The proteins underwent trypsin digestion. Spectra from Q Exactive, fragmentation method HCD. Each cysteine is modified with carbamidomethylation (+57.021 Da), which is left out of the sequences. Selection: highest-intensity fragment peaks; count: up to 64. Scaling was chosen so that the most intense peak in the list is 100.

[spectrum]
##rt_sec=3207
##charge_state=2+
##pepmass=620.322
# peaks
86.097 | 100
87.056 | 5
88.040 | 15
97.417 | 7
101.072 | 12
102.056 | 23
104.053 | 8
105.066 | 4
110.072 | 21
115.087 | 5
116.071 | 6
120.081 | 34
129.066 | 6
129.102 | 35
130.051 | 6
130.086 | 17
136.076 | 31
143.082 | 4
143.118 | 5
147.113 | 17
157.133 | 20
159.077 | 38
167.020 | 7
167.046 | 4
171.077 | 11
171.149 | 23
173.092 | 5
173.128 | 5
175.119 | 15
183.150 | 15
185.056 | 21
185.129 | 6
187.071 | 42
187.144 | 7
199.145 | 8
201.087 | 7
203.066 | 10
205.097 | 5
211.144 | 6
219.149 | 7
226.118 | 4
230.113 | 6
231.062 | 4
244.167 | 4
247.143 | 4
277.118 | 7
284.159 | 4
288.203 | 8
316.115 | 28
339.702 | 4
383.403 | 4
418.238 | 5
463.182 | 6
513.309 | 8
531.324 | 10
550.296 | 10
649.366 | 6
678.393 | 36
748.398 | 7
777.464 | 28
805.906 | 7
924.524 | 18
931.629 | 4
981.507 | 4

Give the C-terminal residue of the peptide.
It is lysine (K).

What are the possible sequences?
DAEFVFIRDK
How sure: secure

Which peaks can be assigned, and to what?
86.097 immonium L/I; 88.040 a1; 102.056 immonium E; 120.081 immonium F; 129.102 y1-H2O; 130.086 y1-NH3; 147.113 y1; 159.077 a2; 173.092 internal AE-CO; 187.071 b2; 201.087 internal AE; 219.149 internal FV-CO; 247.143 internal FV; 277.118 internal EF; 316.115 b3; 339.702 y5^2; 418.238 y3; 463.182 b4; 513.309 y4-H2O; 531.324 y4; 678.393 y5; 777.464 y6; 924.524 y7

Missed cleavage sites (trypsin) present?
1, located after R8.

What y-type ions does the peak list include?
y1, y3, y4, y5, y6 and y7.

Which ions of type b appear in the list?
b2, b3 and b4.

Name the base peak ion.
That's immonium L/I at m/z 86.097, in other words the immonium ion of leucine or isoleucine.